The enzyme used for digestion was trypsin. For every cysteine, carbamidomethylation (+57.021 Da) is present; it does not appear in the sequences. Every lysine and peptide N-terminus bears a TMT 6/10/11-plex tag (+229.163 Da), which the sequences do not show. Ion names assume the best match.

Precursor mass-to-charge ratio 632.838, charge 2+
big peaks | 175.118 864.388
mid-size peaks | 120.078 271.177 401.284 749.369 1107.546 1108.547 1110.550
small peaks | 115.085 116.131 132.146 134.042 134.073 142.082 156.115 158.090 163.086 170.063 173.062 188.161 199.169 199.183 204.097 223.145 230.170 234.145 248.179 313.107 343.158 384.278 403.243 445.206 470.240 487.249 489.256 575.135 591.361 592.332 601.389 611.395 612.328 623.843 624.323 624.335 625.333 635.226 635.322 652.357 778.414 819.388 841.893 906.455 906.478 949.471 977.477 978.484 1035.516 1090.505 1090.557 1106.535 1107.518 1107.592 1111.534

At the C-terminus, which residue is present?
R (arginine).

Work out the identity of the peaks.
m/z 175.12: y(1)
m/z 401.28: y(3)
m/z 906.48: y(7)
m/z 635.32: b(3)
m/z 749.37: b(4)
m/z 864.39: b(5)
m/z 977.48: b(6)
m/z 1090.56: b(7)
m/z 158.09: y(1)-NH3
m/z 271.18: y(2)-NH3
m/z 470.24: b(2)-H2O
m/z 623.84: p-H2O++
m/z 624.32: p-NH3++
m/z 343.16: int(NDL)
m/z 120.08: imm F
m/z 230.17: cleaved tag

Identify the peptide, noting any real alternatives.
EEFNDLLR - strong, 95%

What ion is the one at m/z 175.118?
m/z 175.118 is identified as y(1), representing the last residue (R), charge 1+.

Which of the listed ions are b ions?
b3, b4, b5, b6 and b7.

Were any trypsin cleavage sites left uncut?
Missed sites: 0.